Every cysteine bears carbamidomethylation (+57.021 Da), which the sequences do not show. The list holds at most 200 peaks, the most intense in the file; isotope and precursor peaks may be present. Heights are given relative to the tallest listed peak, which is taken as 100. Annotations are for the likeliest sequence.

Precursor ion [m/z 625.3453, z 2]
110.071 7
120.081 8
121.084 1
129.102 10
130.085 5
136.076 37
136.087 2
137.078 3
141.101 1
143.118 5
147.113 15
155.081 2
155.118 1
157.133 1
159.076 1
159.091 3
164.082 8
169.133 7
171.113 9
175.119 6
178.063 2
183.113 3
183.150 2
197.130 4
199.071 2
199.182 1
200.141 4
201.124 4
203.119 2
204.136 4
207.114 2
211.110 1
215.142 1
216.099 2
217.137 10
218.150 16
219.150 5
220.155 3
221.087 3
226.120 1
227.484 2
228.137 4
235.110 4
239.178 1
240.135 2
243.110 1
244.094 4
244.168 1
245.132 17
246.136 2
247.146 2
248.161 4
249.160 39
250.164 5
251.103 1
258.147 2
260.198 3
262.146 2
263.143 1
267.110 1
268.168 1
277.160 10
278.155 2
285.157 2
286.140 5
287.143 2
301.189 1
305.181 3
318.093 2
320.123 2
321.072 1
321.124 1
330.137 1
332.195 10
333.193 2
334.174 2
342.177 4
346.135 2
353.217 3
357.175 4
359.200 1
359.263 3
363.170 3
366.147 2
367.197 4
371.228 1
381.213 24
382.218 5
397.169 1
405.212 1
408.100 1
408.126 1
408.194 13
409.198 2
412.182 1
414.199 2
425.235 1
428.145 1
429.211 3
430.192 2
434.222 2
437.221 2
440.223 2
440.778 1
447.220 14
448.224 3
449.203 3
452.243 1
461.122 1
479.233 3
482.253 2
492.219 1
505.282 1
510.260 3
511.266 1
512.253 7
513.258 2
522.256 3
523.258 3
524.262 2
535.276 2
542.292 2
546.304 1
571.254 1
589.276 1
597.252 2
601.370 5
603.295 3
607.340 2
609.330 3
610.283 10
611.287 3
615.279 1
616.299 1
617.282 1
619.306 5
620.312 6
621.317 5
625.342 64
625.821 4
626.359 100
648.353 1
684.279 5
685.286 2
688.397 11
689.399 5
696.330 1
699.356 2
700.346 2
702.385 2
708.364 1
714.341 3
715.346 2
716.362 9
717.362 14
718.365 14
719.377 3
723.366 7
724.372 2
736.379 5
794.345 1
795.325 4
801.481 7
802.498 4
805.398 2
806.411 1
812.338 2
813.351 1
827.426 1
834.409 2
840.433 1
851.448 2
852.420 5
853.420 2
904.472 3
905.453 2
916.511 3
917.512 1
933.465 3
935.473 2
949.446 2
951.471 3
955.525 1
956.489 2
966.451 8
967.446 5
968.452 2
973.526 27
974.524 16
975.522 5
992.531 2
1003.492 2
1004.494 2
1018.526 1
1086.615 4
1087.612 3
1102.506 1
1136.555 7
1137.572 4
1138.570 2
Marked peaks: [(147.11, "y1"), (260.20, "y2"), (359.26, "y3"), (601.37, "y6"), (301.19, "y6²⁺"), (688.40, "y7"), (801.48, "y8"), (916.51, "y9"), (973.53, "y10"), (1086.62, "y11"), (277.16, "b2"), (334.17, "b3"), (449.20, "b4"), (129.10, "y1-H2O"), (130.09, "y1-NH3"), (955.53, "y10-H2O"), (956.49, "y10-NH3"), (249.16, "a2"), (625.34, "parent²⁺"), (243.11, "internal GGQ"), (285.16, "internal GQV"), (286.14, "internal LGD"), (342.18, "internal GGQV"), (136.08, "imm(Y)"), (137.08, "imm(Y) isotope"), (250.16, "a2 isotope"), (287.14, "internal LGD isotope"), (689.40, "y7 isotope"), (917.51, "y9 isotope"), (974.52, "y10 isotope"), (975.52, "y10 2nd isotope"), (1087.61, "y11 isotope")]
Suggested sequence: YLGDLSGGQVLK 0.99
Formula: C56H92N14O18
Theoretical neutral mass: 1248.6714 Da
Share of listed intensity explained: 32%
Bonds covered: 9 of 11
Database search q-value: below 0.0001
Observed mass: 1248.676 Da
Order not fixed by the main ion series: G7-Q9
Likely also present: WLHGLESQIQSDDYGK (3+), giving y2 204.14, y3 367.20, y5 597.25, y6 684.28, b6 736.38, y7 812.34, b8 951.47

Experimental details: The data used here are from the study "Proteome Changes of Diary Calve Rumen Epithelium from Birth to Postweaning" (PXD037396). Origin (species): Bos taurus. The sample: strain: Holstein; material: rumen epithelium. The protease used was trypsin. Spectra were acquired by HCD fragmentation; the instrument was Q Exactive HF.